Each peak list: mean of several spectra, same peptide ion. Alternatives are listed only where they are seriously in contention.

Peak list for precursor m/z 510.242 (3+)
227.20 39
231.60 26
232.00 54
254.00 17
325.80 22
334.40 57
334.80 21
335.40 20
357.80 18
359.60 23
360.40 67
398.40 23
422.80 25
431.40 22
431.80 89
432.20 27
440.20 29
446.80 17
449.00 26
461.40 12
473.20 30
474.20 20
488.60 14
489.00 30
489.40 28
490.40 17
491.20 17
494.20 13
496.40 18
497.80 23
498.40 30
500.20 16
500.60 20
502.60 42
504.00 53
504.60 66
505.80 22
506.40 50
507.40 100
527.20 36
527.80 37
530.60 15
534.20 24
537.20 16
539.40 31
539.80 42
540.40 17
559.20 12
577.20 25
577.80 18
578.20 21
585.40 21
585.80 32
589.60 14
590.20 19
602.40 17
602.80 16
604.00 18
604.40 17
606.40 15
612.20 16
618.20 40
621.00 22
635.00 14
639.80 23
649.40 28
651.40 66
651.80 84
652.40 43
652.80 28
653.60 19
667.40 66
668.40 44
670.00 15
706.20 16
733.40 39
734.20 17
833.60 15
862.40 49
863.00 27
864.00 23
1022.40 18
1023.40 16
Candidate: IIVYDEEC(+57.02)FQGR
Confidence: secure
Modified residues: carbamidomethylation on C8 | Molecular formula: C67H101N17O22S | Matched intensity: 34%
Fragment matches:
m/z 227.20: b2
m/z 232.00: y2
m/z 334.40: y5++
m/z 360.40: y3
m/z 431.80: b7++
m/z 489.40: b4
m/z 504.60: parent-H2O+++
m/z 507.40: y4
m/z 585.40: b9++
m/z 602.40: y9++
m/z 604.40: b5
m/z 649.40: b10++ or y5-H2O
m/z 651.80: y10++
m/z 667.40: y5
m/z 733.40: b6
m/z 862.40: b7
m/z 1022.40: b8

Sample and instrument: This sample is of Danio rerio origin. Fragmented by CID. Low-resolution MS/MS; allow 0.5 m/z on fragment masses.